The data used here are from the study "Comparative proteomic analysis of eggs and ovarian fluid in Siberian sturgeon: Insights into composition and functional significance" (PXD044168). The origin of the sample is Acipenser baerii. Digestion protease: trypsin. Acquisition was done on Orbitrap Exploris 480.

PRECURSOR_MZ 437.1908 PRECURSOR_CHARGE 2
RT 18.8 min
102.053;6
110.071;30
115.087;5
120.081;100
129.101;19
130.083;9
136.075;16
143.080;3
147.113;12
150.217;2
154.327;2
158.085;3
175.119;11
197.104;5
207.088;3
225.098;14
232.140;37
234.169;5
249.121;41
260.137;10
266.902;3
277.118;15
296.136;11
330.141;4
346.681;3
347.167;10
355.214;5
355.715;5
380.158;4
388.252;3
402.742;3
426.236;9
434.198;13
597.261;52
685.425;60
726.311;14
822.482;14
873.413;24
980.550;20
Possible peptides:
- FEYSDGR (99%)
Calculated mass: 872.3664 Da
Precursor mass error: +0.7 ppm
Share of listed intensity explained: 53%
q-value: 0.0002
Assignments: 102.053 immonium E, 120.081 immonium F, 136.075 immonium Y, 175.119 y1, 232.140 y2, 249.121 a2, 277.118 b2, 330.141 y3-NH3, 347.167 y3, 434.198 y4, 597.261 y5, 726.311 y6